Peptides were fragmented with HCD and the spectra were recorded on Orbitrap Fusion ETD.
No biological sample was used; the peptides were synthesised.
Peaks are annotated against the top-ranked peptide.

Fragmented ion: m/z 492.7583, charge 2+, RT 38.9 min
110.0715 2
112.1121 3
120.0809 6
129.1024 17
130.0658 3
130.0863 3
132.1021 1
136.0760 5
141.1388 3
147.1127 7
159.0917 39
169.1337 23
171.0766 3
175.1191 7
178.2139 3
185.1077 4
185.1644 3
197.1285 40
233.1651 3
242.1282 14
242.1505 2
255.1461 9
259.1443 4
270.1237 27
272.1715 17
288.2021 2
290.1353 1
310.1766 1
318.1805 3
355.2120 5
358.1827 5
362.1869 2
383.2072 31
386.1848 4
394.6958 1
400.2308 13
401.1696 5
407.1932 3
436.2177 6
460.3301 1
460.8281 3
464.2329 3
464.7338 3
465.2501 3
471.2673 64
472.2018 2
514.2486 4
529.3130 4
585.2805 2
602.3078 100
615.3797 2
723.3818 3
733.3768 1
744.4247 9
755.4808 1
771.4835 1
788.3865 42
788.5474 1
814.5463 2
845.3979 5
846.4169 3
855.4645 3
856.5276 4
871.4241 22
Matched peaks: nothing assigned
Rank 1: no peptide assigned
Observed mass: 983.502 Da